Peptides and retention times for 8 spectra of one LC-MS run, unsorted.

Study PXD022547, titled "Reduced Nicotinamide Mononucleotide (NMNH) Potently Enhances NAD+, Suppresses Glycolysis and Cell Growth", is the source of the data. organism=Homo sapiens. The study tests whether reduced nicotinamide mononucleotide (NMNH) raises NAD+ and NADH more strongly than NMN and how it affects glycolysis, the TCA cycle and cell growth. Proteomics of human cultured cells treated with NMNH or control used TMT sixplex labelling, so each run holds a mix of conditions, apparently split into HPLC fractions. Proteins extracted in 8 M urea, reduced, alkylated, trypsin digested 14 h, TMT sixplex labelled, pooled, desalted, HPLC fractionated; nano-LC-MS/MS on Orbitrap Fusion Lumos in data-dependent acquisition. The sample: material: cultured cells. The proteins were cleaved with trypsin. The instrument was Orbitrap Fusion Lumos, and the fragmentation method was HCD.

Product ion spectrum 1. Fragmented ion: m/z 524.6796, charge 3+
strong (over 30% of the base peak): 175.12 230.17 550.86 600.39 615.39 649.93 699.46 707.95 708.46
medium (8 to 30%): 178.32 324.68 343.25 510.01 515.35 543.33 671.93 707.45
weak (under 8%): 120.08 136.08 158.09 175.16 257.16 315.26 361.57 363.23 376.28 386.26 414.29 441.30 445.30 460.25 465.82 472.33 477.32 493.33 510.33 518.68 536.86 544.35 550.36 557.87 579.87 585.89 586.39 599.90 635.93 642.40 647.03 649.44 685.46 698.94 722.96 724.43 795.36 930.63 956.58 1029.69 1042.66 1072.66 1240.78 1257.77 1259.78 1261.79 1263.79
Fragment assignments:
175.12	y_1 +R
472.33	y_4 +VVV
930.63	y_6 +TK[+229.1629]
465.82	y_6++
1029.69	y_7 +V
515.35	y_7++
579.87	y_8++ +E
615.39	y_9++ +A
343.25	b_1 +[+229.1629]-L
414.29	b_2 +A
543.33	b_3 +E
642.40	b_4 +V
550.86	b_6++ +TK[+229.1629]
600.39	b_7++ +V
649.93	b_8++ +V
699.46	b_9++ +V
158.09	y_1-NH3
257.16	y_2-NH3
315.26	a_1
518.68	parent-H2O+++
230.17	cleaved tag
Peptide matches:
  [+229.1629]-LAEVTK[+229.1629]VVVR (firm, 99%)
Recorded at 51.9 min

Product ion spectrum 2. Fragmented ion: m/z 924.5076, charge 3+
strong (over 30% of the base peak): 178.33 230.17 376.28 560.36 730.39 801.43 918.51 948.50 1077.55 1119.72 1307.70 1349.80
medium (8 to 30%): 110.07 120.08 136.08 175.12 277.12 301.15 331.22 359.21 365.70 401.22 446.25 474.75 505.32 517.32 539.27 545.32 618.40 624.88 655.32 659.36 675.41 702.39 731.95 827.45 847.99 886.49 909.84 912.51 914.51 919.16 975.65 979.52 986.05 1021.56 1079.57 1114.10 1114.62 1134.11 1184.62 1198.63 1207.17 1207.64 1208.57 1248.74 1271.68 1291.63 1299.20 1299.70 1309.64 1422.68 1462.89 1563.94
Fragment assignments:
376.28	y_1 +K[+229.1629]
505.32	y_2 +E
618.40	y_3 +L
975.65	y_4 +K[+229.1629]
1119.72	y_6 +GS
560.36	y_6++
1248.74	y_7 +E
624.88	y_7++
1349.80	y_8 +T
675.41	y_8++
1462.89	y_9 +L
731.95	y_9++
1563.94	y_10 +T
847.99	y_11++ +M
912.51	y_12++ +E
986.05	y_13++ +F
1021.56	y_14++ +A
1114.10	y_16++ +NA
1207.17	y_18++ +SV
359.21	b_1 +[+229.1629]-E
446.25	b_2 +S
545.32	b_3 +V
659.36	b_4 +N
730.39	b_5 +A
801.43	b_6 +A
948.50	b_7 +F
1077.55	b_8 +E
1208.57	b_9 +M
1309.64	b_10 +T
1134.11	b_17++
1198.63	b_18++ +E
1291.63	b_10-H2O
331.22	a_1
517.32	a_3
918.51	parent-H2O+++
277.12	internal-FE
301.15	internal-SVN
120.08	F immonium
230.17	cleaved tag
Peptide matches:
  [+229.1629]-ESVNAAFEMTLTEGSK[+229.1629]LEK[+229.1629] (firm, 99%)
Recorded at 76.4 min

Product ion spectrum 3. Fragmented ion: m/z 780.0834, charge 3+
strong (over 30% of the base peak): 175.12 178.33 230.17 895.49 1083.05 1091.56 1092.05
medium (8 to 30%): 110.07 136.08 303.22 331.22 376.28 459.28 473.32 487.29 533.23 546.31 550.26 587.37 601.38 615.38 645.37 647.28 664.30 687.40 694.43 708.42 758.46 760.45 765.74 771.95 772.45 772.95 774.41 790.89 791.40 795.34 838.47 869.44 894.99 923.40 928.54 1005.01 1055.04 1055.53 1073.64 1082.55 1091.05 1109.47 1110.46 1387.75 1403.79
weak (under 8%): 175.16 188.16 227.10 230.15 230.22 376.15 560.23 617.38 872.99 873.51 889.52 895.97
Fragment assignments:
175.12	y_1 +R
550.26	y_4 +PYD
664.30	y_5 +N
795.34	y_6 +M
923.40	y_7 +Q
1109.47	y_8 +W
790.89	y_10++ +NK[+229.1629]
331.22	b_1 +[+229.1629]-T
546.31	b_4 +GAS
645.37	b_5 +V
758.46	b_6 +L
615.38	b_8++ +NK[+229.1629]
708.42	b_9++ +W
772.45	b_10++ +Q
894.99	b_12++ +MN
533.23	y_4-NH3
647.28	y_5-NH3
303.22	a_1
774.41	parent-NH3+++
376.15	internal-PYD
136.08	Y immonium
230.17	cleaved tag
772.95	b_10++ 13C
791.40	y_10++ 13C
895.49	b_12++ 13C
Peptide matches:
  [+229.1629]-TGASVLNK[+229.1629]WQMNPYDR (firm, 99%)
Recorded at 60.1 min

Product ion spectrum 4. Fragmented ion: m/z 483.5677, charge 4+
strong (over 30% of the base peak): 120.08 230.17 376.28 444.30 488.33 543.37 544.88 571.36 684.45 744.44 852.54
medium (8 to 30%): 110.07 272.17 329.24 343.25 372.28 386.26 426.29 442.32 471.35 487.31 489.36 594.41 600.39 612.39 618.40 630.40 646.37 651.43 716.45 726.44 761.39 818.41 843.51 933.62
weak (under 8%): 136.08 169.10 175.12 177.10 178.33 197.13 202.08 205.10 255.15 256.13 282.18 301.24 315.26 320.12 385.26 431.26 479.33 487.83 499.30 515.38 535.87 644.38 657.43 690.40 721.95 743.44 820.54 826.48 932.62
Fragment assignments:
376.28	y_1 +K[+229.1629]
489.36	y_2 +I
618.40	y_3 +E
488.33	y_4++ +K[+229.1629]
544.88	y_5++ +L
594.41	y_6++ +V
651.43	y_7++ +N
343.25	b_1 +[+229.1629]-L
444.30	b_2 +T
543.37	b_3 +V
630.40	b_4 +S
744.44	b_5 +N
843.51	b_6 +V
657.43	b_8++ +LK[+229.1629]
721.95	b_9++ +E
471.35	y_2-H2O
600.39	y_3-H2O
479.33	y_4-H2O++
535.87	y_5-H2O++
426.29	b_2-H2O
612.39	b_4-H2O
726.44	b_5-H2O
826.48	b_6-NH3
315.26	a_1
515.38	a_3
716.45	a_5
202.08	internal-SN
487.31	internal-K[+229.1629]E
230.17	cleaved tag
Peptide matches:
  [+229.1629]-LTVSNVLK[+229.1629]EIK[+229.1629] (firm, 99%)
Recorded at 69.9 min

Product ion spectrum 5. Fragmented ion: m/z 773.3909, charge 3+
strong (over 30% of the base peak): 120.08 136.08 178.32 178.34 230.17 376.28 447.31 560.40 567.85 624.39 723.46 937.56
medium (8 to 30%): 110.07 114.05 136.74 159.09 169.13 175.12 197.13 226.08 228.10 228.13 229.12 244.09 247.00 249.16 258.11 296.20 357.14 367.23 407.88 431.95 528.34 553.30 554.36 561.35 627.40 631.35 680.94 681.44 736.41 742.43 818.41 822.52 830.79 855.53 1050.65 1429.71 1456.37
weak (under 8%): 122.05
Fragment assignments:
376.28	y_1 +K[+229.1629]
447.31	y_2 +A
560.40	y_3 +L
723.46	y_4 +Y
822.52	y_5 +V
937.56	y_6 +D
1050.65	y_7 +I
114.05	b_1 +[+42.0106]-A
228.10	b_2 +N
357.14	b_3 +E
553.30	internal-PVVQE
136.08	Y immonium
230.17	cleaved tag
Peptide matches:
  [+42.0106]-ANEEDDPVVQEIDVYLAK[+229.1629] (firm, 99%)
Recorded at 105.9 min

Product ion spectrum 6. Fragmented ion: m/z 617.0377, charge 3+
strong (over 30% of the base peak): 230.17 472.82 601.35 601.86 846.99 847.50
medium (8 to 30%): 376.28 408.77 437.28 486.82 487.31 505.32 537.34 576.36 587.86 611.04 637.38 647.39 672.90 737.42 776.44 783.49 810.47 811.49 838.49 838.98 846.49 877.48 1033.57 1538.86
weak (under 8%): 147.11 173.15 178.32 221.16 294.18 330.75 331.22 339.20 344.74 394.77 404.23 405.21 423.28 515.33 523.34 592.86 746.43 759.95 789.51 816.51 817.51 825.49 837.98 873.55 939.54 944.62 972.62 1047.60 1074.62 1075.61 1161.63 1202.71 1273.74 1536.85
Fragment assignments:
376.28	y_1 +K[+229.1629]
505.32	y_2 +E
576.36	y_3 +A
647.39	y_4 +A
776.44	y_5 +E
877.48	y_6 +T
1033.57	y_8 +GV
1161.63	y_9 +Q
759.95	y_10++ +K[+229.1629]
331.22	b_1 +[+229.1629]-T
344.74	b_2++ +K[+229.1629]
408.77	b_3++ +Q
873.55	b_4 +G
437.28	b_4++
972.62	b_5 +V
486.82	b_5++
537.34	b_6++ +T
1202.71	b_7 +E
601.86	b_7++
1273.74	b_8 +A
637.38	b_8++
672.90	b_9++ +A
737.42	b_10++ +E
487.31	y_2-H2O
592.86	b_7-H2O++
944.62	a_5
611.04	parent-H2O+++
230.17	cleaved tag
Peptide matches:
  [+229.1629]-TK[+229.1629]QGVTEAAEK[+229.1629] (firm, 99%)
Recorded at 30.1 min

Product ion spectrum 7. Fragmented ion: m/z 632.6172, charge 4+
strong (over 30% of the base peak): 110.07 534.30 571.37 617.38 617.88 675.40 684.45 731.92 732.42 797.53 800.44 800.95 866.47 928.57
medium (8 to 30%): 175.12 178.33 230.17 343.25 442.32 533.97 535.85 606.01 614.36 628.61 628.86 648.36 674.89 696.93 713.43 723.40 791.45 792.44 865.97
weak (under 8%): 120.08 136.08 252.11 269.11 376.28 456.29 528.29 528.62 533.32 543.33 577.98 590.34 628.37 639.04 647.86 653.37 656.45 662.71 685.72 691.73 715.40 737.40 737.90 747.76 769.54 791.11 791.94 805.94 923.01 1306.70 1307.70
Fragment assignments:
175.12	y_1 +R
456.29	y_4 +PAL
543.33	y_5 +S
614.36	y_6 +A
713.43	y_7 +V
535.85	y_8++ +K[+229.1629]
617.38	y_9++ +Y
674.89	y_10++ +D
731.92	y_11++ +N
800.44	y_12++ +H
533.97	y_12+++
865.97	y_13++ +M
343.25	b_1 +[+229.1629]-L
442.32	b_2 +V
571.37	b_3 +E
684.45	b_4 +L
797.53	b_5 +L
928.57	b_6 +M
533.32	b_7++ +H
590.34	b_8++ +N
647.86	b_9++ +D
723.40	y_11-NH3++
791.45	y_12-H2O++
791.94	y_12-NH3++
656.45	a_4
769.54	a_5
252.11	internal-HN
269.11	internal-MH
110.07	H immonium
136.08	Y immonium
230.17	cleaved tag
617.88	y_9++ 13C
675.40	y_10++ 13C
732.42	y_11++ 13C
792.44	y_12-NH3++ 13C
Peptide matches:
  [+229.1629]-LVELLMHNDYK[+229.1629]VASPALR (firm, 99%)
Recorded at 76.6 min

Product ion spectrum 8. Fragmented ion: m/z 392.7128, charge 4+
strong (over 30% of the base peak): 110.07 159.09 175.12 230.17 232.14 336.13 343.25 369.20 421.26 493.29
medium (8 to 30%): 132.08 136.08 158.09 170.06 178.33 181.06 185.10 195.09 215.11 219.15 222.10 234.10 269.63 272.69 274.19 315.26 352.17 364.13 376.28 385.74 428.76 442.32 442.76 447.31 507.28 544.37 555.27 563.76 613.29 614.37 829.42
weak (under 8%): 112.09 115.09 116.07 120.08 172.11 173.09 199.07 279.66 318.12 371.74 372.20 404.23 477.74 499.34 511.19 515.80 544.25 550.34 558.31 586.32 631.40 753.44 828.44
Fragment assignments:
175.12	y_1 +R
232.14	y_2 +G
369.20	y_3 +H
185.10	y_3++
555.27	y_4 +W
477.74	y_7++ +RNE
563.76	y_9++ +GD
613.29	y_10++ +V
343.25	b_1 +[+229.1629]-L
442.32	b_2 +V
499.34	b_3 +G
614.37	b_4 +D
385.74	b_5++ +R
442.76	b_6++ +N
507.28	b_7++ +E
158.09	y_1-NH3
215.11	y_2-NH3
352.17	y_3-NH3
269.63	y_4-NH3++
753.44	b_5-NH3
315.26	a_1
195.09	internal-HG
110.07	H immonium
112.09	R-NH3 immonium
159.09	W immonium
230.17	cleaved tag
Peptide matches:
  [+229.1629]-LVGDRNEWHGR (firm, 99%)
Recorded at 26.9 min